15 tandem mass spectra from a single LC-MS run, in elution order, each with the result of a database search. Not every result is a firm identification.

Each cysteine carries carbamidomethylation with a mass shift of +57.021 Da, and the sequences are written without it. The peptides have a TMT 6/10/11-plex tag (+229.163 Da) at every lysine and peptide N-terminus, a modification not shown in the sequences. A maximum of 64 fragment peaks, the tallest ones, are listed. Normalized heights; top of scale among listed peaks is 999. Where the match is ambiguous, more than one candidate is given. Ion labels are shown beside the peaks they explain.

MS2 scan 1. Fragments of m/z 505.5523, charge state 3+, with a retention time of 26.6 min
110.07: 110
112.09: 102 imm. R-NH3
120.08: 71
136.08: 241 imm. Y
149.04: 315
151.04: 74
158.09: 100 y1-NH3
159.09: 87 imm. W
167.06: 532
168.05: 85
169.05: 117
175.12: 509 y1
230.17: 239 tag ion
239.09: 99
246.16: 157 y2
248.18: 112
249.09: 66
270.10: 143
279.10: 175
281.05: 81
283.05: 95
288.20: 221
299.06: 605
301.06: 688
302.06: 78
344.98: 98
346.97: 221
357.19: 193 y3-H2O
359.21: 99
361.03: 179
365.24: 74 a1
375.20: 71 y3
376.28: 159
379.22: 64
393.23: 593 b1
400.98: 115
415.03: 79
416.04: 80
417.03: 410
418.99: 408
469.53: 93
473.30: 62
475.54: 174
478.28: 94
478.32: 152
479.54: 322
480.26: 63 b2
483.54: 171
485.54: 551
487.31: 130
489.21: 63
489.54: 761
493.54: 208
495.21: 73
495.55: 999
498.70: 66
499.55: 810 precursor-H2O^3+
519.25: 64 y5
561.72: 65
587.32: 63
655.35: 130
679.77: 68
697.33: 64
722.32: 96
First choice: YSWYEGSEAR with a calcium ion in place of two protons (+37.947 Da); the site is not settled - 0.90
Protein match: Periplasmic [NiFe] hydrogenase large subunit (DQK91_07035, A0A6P1ZIP9)

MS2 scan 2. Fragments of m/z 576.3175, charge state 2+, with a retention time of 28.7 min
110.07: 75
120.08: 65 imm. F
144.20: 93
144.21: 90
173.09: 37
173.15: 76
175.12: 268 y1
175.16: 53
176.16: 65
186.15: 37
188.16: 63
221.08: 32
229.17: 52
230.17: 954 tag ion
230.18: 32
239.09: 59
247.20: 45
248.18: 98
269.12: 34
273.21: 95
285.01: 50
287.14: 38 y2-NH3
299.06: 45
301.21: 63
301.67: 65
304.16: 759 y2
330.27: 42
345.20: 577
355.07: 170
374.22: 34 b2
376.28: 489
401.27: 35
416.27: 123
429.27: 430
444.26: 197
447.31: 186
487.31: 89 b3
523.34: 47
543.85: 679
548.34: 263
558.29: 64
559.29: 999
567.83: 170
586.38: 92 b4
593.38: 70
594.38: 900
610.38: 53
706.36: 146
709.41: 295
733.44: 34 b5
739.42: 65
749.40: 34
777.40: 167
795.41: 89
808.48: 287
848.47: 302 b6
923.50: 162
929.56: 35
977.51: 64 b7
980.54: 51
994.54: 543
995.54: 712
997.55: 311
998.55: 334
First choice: GSLVFDER - 0.70; alternatively anything else - 0.30

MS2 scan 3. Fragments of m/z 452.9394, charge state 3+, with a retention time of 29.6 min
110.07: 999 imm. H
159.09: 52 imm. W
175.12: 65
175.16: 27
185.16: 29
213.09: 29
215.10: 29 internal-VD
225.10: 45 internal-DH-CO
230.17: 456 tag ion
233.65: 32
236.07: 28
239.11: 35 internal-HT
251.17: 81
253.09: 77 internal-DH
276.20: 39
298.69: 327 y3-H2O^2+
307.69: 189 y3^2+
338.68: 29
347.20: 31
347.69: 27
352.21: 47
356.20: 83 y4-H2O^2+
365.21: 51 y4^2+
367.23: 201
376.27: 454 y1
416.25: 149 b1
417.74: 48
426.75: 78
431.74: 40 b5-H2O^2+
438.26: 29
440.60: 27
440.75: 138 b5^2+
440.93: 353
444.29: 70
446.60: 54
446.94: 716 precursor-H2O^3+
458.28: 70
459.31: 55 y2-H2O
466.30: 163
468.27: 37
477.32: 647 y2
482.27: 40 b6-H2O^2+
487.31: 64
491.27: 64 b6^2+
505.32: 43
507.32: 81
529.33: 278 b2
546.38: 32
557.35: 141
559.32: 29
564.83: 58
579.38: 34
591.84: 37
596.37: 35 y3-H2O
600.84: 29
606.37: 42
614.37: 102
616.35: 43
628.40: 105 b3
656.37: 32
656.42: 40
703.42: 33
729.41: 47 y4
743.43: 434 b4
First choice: WLVDHTK - 0.99
Backbone bonds with an ion: 6 of 6
Protein match: Methionine--tRNA ligase (metG, A0ABX6NAD1)
Specificity: one end was not made by the enzyme
Order not shown by the fragments: none

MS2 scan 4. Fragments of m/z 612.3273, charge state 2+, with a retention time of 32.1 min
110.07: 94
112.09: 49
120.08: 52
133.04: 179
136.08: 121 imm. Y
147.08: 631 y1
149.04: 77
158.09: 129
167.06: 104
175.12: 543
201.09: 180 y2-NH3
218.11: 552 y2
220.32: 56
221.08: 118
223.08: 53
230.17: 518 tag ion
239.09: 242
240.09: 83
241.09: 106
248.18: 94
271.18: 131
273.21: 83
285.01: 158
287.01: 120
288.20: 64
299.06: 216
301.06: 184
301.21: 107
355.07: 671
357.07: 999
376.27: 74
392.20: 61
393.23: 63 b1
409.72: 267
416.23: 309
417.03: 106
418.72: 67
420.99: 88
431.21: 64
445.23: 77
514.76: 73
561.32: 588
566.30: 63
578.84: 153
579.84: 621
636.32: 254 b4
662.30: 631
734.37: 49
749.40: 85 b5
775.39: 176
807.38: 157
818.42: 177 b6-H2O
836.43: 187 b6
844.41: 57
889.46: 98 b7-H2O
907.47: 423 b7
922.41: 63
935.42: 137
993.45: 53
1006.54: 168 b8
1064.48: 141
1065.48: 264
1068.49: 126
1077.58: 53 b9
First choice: YGADLSAVAQ - 0.99
Backbone bonds with an ion: 7 of 9
Protein match: ATP synthase subunit delta (atpH, A0ABX6NIG0)
Specificity: one end was not made by the enzyme
Order not shown by the fragments: G2-D4

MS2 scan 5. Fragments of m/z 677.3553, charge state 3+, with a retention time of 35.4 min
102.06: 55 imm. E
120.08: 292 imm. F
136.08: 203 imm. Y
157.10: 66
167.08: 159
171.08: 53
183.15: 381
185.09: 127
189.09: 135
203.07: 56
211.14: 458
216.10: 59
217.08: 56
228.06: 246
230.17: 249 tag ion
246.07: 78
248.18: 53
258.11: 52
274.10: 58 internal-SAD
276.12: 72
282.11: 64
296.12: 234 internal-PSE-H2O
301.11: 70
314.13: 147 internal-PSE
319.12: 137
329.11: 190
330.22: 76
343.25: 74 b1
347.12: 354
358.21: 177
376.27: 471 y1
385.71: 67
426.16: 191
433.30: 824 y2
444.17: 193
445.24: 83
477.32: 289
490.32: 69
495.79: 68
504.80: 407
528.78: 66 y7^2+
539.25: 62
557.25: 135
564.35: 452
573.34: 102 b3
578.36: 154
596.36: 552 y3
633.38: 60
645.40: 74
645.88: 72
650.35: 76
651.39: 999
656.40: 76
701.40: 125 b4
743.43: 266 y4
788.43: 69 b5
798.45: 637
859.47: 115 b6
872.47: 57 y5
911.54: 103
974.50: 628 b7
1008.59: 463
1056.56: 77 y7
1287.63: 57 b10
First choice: LTEQSADPSEFYGK - 0.99
Backbone bonds with an ion: 11 of 13
Protein match: Chemotaxis protein (DQK91_20295, A0A6P1ZBX9)
Order not shown by the fragments: T2-E3, P8-S9

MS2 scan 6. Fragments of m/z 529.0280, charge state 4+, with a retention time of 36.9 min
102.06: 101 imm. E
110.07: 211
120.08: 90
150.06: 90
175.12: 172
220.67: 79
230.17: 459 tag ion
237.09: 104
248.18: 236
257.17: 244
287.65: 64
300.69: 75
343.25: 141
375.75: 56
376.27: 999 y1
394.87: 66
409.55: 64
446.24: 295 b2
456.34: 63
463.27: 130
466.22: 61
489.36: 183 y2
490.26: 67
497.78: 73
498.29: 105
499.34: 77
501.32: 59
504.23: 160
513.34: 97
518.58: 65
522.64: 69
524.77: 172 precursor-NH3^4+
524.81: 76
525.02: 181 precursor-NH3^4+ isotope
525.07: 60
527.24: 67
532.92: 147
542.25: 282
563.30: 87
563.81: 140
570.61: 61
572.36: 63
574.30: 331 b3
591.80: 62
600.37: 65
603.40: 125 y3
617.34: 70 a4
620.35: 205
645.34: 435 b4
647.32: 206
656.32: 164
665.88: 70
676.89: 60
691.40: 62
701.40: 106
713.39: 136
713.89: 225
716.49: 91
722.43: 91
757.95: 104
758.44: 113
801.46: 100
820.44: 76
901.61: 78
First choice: TDQAIETLEQNNIK and a calcium ion in place of two protons (+37.947 Da), position not fixed by the fragments - 0.90
Protein match: ACT domain-containing protein (DQK91_07130, A0A6P1ZK42)

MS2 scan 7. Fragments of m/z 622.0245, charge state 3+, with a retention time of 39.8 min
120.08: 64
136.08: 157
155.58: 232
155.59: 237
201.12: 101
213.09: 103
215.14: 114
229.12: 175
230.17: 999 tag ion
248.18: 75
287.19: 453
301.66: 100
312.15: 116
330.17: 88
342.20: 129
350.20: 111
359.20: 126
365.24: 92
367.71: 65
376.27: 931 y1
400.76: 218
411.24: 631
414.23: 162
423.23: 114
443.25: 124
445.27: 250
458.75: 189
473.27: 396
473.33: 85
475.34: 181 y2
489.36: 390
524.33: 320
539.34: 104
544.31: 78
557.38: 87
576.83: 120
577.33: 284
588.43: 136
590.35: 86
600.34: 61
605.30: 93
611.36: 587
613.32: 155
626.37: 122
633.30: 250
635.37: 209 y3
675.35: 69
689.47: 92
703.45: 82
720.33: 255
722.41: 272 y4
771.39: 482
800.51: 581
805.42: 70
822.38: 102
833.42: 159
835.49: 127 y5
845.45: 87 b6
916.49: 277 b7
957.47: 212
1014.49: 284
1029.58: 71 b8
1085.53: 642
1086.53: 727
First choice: TVEGTQAILSCVK - 0.90
Backbone bonds with an ion: 7 of 12
Protein match: LysR family transcriptional regulator (DQK91_15985, A0A6P1ZDB4)
Specificity: one end was not made by the enzyme
Order not shown by the fragments: T1-Q6

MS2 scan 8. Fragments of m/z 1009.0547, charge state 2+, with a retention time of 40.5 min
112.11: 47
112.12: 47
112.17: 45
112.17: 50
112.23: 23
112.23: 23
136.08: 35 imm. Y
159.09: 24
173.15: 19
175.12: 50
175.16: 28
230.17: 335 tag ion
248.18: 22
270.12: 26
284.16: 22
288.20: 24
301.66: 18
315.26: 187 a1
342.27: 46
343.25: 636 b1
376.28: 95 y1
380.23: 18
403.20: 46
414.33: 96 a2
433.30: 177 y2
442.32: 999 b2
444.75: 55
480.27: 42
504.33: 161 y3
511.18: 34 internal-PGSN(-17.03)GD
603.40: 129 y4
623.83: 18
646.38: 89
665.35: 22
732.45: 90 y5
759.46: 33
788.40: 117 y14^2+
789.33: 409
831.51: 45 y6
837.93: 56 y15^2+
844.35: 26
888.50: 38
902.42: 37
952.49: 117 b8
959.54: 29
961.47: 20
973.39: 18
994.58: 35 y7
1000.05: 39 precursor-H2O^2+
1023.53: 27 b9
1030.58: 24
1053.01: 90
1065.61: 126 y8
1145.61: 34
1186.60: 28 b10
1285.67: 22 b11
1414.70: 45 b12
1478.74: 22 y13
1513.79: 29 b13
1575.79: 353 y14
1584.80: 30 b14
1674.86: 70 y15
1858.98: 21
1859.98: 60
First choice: IVPGSN(-17.03)GDAYVEVAGK - 0.65; alternatively anything else - 0.35

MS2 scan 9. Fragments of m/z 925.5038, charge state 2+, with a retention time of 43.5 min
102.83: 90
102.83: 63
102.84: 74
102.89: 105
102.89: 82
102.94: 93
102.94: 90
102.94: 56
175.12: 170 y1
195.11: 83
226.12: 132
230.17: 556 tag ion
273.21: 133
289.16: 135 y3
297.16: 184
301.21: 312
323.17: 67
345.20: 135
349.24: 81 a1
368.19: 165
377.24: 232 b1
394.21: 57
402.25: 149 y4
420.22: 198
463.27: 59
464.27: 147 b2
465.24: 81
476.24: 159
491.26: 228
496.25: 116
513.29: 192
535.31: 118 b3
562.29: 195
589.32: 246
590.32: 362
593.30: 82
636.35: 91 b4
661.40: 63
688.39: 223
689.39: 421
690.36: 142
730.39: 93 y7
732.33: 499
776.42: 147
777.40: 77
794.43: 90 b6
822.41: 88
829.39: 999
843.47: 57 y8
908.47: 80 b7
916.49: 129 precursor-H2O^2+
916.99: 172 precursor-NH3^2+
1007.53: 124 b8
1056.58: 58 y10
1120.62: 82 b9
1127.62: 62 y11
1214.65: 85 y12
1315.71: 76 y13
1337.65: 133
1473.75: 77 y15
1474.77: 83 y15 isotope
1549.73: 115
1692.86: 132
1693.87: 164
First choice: FSATSANVIAQEIGGR - 0.99
Backbone bonds with an ion: 12 of 15
Specificity: one end was not made by the enzyme
Order not shown by the fragments: A10-E12

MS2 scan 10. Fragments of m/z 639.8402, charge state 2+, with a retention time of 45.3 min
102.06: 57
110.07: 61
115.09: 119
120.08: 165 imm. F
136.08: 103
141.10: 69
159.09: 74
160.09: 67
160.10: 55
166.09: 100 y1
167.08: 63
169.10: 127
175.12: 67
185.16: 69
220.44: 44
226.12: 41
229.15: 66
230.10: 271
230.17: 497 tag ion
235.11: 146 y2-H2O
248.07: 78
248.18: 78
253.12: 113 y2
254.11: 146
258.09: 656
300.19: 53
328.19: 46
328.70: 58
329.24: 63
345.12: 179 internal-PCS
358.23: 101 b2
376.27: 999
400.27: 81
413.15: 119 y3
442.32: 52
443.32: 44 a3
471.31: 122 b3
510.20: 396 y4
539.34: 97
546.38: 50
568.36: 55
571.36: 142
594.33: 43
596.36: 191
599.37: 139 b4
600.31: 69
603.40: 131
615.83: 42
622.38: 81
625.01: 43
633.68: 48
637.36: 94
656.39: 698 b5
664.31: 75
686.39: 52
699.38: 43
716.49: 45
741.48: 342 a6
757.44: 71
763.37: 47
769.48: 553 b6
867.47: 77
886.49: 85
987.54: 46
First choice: GAIQGLPCSF - 0.99
Backbone bonds with an ion: 8 of 9
Specificity: one end was not made by the enzyme
Order not shown by the fragments: G1-A2

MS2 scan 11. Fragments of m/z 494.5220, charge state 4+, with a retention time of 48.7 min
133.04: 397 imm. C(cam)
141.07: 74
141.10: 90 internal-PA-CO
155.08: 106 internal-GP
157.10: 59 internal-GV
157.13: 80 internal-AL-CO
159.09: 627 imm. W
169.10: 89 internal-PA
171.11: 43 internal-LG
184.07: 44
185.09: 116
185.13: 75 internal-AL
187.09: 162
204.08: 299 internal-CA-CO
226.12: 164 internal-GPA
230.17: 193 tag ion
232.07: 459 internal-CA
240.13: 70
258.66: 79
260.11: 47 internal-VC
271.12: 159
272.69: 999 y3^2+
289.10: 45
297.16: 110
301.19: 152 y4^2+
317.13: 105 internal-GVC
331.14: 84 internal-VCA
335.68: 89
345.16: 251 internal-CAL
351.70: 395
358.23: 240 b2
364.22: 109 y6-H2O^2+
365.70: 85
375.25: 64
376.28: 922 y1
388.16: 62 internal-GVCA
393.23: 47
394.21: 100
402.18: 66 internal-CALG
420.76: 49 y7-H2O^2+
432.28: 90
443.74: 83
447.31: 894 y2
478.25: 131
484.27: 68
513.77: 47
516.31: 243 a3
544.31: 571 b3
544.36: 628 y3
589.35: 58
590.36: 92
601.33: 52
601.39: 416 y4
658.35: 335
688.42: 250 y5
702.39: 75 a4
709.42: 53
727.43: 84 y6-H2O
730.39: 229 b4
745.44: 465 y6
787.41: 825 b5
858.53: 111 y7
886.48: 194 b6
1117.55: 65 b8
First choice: AGWWGVCALGSGPAK - 0.99
Backbone bonds with an ion: 12 of 14
Protein match: DUF4198 domain-containing protein (DQK91_18590, A0A6P1ZCS2)
Specificity: one end was not made by the enzyme
Order not shown by the fragments: A1-G2, C7-A8

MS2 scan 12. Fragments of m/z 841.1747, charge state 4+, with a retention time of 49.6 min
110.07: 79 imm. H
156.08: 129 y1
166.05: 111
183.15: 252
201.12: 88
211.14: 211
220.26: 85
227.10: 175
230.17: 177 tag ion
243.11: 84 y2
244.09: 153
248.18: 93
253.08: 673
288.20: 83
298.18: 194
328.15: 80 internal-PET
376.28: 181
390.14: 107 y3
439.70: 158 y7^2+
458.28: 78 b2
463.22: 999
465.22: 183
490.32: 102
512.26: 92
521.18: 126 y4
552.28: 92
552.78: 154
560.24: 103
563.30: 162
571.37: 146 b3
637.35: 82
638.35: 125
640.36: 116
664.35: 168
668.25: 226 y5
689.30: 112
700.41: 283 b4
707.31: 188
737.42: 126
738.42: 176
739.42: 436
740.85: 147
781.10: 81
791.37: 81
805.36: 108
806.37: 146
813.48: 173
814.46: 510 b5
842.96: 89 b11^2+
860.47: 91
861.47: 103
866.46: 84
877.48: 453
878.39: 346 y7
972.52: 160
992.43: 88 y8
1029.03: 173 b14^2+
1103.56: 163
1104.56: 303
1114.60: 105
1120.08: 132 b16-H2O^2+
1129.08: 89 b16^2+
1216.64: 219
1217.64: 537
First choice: DILENPETGEKEENISLNPIFMM(+15.99)SH - 0.95
Backbone bonds with an ion: 14 of 24
Protein match: DNA-directed RNA polymerase subunit beta' (rpoC, A0A6P1ZI03)
Specificity: one end was not made by the enzyme
Order not shown by the fragments: D1-I2, P6-K11, E12-N14, I15-S16, P19-I20

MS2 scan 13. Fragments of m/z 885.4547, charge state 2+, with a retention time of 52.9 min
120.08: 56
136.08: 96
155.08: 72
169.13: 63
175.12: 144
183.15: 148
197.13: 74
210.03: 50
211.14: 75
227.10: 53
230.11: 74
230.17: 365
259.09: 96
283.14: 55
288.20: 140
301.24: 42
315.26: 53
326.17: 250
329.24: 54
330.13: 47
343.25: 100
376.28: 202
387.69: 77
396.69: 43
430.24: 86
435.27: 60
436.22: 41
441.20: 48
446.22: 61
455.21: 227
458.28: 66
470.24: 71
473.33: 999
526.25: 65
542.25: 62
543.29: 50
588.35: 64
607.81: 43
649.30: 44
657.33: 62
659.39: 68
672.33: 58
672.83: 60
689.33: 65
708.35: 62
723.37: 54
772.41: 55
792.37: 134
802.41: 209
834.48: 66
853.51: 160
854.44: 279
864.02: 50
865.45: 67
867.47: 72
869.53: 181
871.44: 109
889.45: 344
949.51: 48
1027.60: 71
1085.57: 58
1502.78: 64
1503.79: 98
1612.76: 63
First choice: unassigned

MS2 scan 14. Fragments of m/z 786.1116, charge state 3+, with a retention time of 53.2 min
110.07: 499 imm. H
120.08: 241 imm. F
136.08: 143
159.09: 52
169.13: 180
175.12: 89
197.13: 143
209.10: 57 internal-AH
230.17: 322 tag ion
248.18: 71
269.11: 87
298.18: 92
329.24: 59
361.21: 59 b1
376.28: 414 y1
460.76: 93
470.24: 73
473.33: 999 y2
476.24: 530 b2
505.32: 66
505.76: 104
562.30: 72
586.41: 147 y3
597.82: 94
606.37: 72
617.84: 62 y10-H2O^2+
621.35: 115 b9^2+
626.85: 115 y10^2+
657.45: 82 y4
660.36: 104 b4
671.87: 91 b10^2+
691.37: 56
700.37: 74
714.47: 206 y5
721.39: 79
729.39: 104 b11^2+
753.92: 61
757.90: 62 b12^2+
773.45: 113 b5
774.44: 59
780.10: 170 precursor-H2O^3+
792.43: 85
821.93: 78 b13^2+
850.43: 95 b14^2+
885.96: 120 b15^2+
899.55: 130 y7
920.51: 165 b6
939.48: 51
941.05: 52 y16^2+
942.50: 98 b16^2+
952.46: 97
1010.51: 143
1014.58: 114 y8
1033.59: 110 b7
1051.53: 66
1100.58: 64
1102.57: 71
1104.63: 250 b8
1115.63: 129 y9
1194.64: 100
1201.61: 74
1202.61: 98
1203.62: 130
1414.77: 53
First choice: MN(+0.98)AILFLAHTDGQGALPK - 0.99
Backbone bonds with an ion: 16 of 17
Order not shown by the fragments: A3-I4

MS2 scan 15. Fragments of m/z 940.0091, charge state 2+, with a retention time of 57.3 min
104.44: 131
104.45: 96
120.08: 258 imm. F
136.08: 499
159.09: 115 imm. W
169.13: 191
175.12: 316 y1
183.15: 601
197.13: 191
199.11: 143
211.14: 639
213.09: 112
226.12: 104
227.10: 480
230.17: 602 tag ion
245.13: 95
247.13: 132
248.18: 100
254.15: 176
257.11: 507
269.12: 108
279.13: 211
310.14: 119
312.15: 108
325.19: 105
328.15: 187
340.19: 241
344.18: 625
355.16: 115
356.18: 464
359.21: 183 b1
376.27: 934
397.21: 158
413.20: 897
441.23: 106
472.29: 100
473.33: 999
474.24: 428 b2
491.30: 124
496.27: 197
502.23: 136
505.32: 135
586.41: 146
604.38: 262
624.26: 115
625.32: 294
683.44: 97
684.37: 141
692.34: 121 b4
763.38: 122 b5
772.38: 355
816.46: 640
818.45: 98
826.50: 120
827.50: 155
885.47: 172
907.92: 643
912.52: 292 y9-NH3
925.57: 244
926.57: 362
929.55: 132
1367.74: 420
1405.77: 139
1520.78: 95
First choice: EDFAAWLETAAGVLR as its M+1 isotope - 0.85; alternatively anything else - 0.15
Backbone bonds with an ion: 5 of 14
Protein match: Methylenetetrahydrofolate--tRNA-(uracil-5-)-methyltransferase TrmFO (trmFO, A0ABX6NER1)
Order not shown by the fragments: F3-A4, W6-L14

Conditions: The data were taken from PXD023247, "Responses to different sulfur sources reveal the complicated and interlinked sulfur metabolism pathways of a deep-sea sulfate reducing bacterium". Source organism: Oceanidesulfovibrio marinus. Sample conditions: run type: fraction series; strain: CS1; material: cells. The protein sample was treated with trypsin for digestion. Run on Q Exactive Plus, fragmented with HCD.